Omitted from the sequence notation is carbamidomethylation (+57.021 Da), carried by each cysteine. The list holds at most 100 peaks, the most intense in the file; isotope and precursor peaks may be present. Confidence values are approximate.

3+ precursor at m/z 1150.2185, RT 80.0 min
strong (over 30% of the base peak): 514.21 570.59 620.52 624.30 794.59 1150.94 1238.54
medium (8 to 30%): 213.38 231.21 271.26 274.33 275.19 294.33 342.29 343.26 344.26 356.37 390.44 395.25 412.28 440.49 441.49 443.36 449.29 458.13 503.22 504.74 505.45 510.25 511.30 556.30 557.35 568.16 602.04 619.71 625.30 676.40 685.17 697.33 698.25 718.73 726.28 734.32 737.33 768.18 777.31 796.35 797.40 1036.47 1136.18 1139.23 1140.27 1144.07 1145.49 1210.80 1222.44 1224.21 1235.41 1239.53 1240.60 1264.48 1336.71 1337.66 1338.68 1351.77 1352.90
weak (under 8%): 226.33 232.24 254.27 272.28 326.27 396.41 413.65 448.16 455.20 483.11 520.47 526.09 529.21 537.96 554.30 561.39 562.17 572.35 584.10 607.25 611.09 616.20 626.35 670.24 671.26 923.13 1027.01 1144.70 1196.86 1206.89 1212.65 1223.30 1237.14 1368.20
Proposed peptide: NRAPEEVTELVLDNCLCVNGEIEGLNDTFK [secure]
PTMs: only the fixed ones
Elemental formula: C145H234N40O53S2
Calculated mass: 3447.6286 Da
Mass error: +1.5 ppm
Species: Mus musculus
Measured neutral mass: 3447.634 Da
Residues the ladder does not order: N1-R2, P4-E5, D13-V18, G20-E21, I22-E23, F29-K30
Peaks accounted for:
| m/z | ion |
|---|---|
| 271.26 | b2+ |
| 294.33 | y2+ |
| 342.29 | b3+ |
| 395.25 | y3+ |
| 396.41 | y3+ isotope |
| 449.29 | b8++ |
| 510.25 | y4+ |
| 514.21 | b9++ |
| 568.16 | b5+ |
| 570.59 | b10++ |
| 607.25 | y5-NH3+ |
| 619.71 | b11++ |
| 624.30 | y5+ |
| 625.30 | y5+ isotope |
| 676.40 | b12++ |
| 697.33 | b6+ |
| 698.25 | b6+ isotope |
| 737.33 | y6+ |
| 794.59 | y7+ |
| 796.35 | b7+ |
| 797.40 | b7+ isotope |
| 1036.47 | y9+ |
| 1222.44 | y11+ |
| 1223.30 | y11+ isotope |
| 1238.54 | b11+ |
| 1239.53 | b11+ isotope |
| 1336.71 | y12+ |
| 1351.77 | b12+ |
| 1352.90 | b12+ isotope |

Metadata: The specimen is from Mus musculus. The study profiles the retinal proteome of three inherited retinal degeneration mouse models (rd10, RhoP23H/WT and Rpe65 knockout) against age- and sex-matched wild-type mice to find shared disease pathways and drug targets in retinitis pigmentosa. Cohorts were raised at two institutions and measured in three facilities with data-dependent or data-independent acquisition. The runs here are P23H heterozygous retinas from one data-dependent acquisition cohort. The sample: material: retina; genotype: RhoP23H/WT heterozygous; health: retinitis pigmentosa model (autosomal dominant). Digest: trypsin. Spectra were recorded on Orbitrap Fusion Lumos using HCD fragmentation. Fragment m/z values are accurate only to about 0.5.